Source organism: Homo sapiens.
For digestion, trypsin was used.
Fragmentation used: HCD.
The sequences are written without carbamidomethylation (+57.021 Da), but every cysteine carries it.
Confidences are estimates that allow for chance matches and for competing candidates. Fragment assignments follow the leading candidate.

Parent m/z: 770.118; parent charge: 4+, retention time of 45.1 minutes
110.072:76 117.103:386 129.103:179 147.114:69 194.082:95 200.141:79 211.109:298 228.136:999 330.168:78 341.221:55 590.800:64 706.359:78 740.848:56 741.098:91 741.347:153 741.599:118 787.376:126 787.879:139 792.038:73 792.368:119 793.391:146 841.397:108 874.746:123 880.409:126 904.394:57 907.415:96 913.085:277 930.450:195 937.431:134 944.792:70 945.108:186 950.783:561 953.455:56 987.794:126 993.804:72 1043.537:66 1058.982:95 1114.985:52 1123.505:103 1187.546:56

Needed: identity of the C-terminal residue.
Lysine [K].

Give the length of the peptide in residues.
It contains 26 residues.

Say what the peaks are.
y1 = 147.114; y6 = 706.359; y7 = 793.391; y8 = 930.450; y9 = 1043.537; y10++ = 590.800; y13++ = 787.376; y15++ = 880.409; y16++ = 937.431; y18++ = 1058.982; y19++ = 1123.505; y20++ = 1187.546; y20+++ = 792.038; y22+++ = 874.746; y23+++ = 913.085; y24+++ = 950.783; b2 = 228.136; b3 = 341.221; y1-H2O = 129.103; y19-NH3++ = 1114.985; b2-NH3 = 211.109; a2 = 200.141; IDT internal = 330.168; imm. H = 110.072; y13++ M+1 = 787.879; y20+++ M+1 = 792.368

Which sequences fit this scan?
VQIDTFKENENGEYTEHLHSASCQIK (99%)

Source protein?
Alpha-globin transcription factor CP2 (TFCP2, Q12800), residues 211 to 236.